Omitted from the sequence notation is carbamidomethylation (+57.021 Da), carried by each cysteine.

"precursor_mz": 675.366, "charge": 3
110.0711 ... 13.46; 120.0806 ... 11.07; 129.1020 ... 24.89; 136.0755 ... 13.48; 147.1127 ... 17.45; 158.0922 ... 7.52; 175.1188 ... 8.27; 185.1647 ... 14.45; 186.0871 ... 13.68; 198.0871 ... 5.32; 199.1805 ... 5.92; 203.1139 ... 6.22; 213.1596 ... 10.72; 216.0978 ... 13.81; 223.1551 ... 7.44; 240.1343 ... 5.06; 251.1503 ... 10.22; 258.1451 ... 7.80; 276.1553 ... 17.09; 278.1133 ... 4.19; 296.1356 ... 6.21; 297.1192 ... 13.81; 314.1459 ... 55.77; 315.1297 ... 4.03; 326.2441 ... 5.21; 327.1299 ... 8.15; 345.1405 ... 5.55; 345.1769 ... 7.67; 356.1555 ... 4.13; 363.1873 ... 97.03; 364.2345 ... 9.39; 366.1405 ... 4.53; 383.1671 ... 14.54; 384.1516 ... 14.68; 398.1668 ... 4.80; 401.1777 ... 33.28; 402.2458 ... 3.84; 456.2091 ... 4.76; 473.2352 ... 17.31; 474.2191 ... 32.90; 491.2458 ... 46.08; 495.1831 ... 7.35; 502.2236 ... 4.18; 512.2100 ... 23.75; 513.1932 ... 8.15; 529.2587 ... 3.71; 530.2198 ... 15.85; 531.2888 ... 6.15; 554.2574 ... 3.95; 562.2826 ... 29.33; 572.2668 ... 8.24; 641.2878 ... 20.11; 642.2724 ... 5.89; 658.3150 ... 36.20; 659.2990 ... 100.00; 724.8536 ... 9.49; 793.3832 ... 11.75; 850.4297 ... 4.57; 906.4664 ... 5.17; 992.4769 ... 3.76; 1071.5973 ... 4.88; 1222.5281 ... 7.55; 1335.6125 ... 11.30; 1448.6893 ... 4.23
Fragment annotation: y1 (175.1188) | y3 (402.2458) | y4 (531.2888) | y7 (992.4769) | y8^2 (554.2574) | y9 (1222.5281) | y10 (1335.6125) | y11 (1448.6893) | y11^2 (724.8536) | y12^2 (793.3832) | y14^2 (906.4664) | b2 (213.1596) | b3 (326.2441) | y1-NH3 (158.0922) | a2 (185.1647) | internal LLH (364.2345) | immonium H (110.0711)
Proposed sequence: VILLHLIDDDW(+31.99)KENLR - moderate
Neutral mass: 2023.076 Da

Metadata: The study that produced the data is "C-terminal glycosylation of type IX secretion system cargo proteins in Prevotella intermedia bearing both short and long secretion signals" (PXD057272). The sample comes from Prevotella intermedia ATCC 25611 = DSM 20706. Proteins were cut into peptides with trypsin. Recorded on Orbitrap Fusion Lumos.